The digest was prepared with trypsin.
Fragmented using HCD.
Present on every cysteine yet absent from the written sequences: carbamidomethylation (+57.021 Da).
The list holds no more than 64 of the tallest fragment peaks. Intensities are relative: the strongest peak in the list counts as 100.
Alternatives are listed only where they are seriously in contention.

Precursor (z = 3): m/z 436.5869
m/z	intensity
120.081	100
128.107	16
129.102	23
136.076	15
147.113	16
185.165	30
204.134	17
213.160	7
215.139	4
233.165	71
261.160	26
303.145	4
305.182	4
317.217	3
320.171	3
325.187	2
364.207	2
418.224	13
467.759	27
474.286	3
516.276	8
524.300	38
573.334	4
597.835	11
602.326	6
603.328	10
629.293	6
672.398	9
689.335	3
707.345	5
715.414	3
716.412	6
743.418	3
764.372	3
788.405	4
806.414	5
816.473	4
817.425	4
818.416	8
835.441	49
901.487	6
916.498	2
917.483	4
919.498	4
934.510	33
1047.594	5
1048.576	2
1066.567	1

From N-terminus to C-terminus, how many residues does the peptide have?
11 amino acid residues.

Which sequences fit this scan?
- LFLVYRPNTGK (0.99)

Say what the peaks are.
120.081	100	imm(F)
128.107	16	none
129.102	23	y(1)-H2O
136.076	15	imm(Y)
147.113	16	y(1)
185.165	30	int(LV-CO)
204.134	17	y(2)
213.160	7	int(LV)
215.139	4	none
233.165	71	a(2)
261.160	26	b(2)
303.145	4	none
305.182	4	y(3)
317.217	3	none
320.171	3	int(YR)
325.187	2	none
364.207	2	none
418.224	13	y(7)^2
467.759	27	y(8)^2
474.286	3	none
516.276	8	y(5)
524.300	38	y(9)^2
573.334	4	none
597.835	11	y(10)^2
602.326	6	none
603.328	10	none
629.293	6	none
672.398	9	none
689.335	3	none
707.345	5	none
715.414	3	none
716.412	6	none
743.418	3	none
764.372	3	none
788.405	4	none
806.414	5	none
816.473	4	none
817.425	4	y(7)-H2O
818.416	8	y(7)-NH3
835.441	49	y(7)
901.487	6	none
916.498	2	y(8)-H2O
917.483	4	y(8)-NH3
919.498	4	none
934.510	33	y(8)
1047.594	5	y(9)
1048.576	2	none
1066.567	1	none

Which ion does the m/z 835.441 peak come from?
Assignment for m/z 835.441: y(7), i.e. the last 7 residues (YRPNTGK), charge 1+.

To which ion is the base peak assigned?
What appears at m/z 120.081 is imm(F), namely the immonium ion of phenylalanine.